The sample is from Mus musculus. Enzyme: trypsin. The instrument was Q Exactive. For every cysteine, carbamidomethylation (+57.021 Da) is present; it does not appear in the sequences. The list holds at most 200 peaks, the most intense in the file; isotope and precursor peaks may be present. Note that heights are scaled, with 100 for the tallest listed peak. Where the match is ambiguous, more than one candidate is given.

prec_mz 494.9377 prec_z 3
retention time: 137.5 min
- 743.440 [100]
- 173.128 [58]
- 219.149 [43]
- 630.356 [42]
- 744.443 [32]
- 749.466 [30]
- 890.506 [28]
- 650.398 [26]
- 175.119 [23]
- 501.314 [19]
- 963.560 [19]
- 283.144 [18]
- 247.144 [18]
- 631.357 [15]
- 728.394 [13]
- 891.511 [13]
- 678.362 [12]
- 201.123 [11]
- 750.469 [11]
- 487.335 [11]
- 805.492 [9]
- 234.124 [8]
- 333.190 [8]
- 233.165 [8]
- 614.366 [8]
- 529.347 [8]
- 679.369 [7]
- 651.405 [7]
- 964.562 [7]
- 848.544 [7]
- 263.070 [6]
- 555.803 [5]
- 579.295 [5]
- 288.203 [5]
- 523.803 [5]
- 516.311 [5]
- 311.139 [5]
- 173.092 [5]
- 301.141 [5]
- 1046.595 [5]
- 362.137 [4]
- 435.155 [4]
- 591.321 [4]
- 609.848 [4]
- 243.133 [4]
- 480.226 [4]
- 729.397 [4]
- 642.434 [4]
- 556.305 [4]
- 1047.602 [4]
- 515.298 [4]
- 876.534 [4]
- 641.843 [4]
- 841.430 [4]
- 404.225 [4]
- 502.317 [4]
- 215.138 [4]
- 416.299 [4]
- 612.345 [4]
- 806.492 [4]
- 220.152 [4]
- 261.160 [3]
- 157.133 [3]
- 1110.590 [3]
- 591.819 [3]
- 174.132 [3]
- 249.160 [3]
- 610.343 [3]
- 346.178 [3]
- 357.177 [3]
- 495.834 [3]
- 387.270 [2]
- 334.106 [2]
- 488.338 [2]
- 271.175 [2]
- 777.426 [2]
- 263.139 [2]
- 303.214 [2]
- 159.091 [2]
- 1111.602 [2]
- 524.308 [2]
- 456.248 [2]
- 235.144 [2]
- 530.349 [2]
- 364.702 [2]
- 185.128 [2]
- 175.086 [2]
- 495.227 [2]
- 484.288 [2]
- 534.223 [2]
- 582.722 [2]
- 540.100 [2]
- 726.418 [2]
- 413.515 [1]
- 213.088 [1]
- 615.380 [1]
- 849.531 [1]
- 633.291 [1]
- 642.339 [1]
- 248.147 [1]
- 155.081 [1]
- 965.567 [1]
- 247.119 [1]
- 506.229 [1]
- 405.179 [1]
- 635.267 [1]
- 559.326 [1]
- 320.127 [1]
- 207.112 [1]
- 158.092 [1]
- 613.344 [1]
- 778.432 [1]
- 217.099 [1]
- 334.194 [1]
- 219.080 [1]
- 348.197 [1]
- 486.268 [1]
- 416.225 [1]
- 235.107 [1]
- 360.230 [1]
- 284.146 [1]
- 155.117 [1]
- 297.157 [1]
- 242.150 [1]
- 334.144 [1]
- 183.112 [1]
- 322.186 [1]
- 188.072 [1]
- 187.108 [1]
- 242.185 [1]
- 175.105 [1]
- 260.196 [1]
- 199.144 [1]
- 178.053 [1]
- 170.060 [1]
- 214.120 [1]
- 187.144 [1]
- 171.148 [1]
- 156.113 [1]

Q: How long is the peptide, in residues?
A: 13 residues long.

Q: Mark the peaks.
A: 175.119 is y1, 303.214 is y2, 416.299 is y3, 487.335 is y4, 650.398 is y5, 749.466 is y6, 963.560 is y8, 1110.590 is y9, 555.803 is y9++, 591.321 is y10++, 641.843 is y11++, 201.123 is b2, 635.267 is b6, 158.092 is y1-NH3, 1046.595 is y9-CH4SO, 523.803 is y9-CH4SO++, 609.848 is y11-CH4SO++, 183.112 is b2-H2O, 456.248 is b5-CH4SO, 173.128 is a2, 320.127 is internal-TAM[Oxidation], 334.106 is internal-AM[Oxidation]D, 362.137 is internal-M[Oxidation]DV, 435.155 is internal-TAM[Oxidation]D, 174.132 is a2 isotope, 488.338 is y4 isotope, 524.308 is y9-CH4SO++ isotope, 556.305 is y9++ isotope, 591.819 is y10++ isotope, 642.339 is y11++ isotope, 651.405 is y5 isotope, 750.469 is y6 isotope, 964.562 is y8 isotope, 965.567 is y8 2nd isotope, 1047.602 is y9-CH4SO isotope, 1111.602 is y9 isotope

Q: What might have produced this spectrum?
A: TVTAM[Oxidation]DVVYALKR
ID confidence: near certain, 99%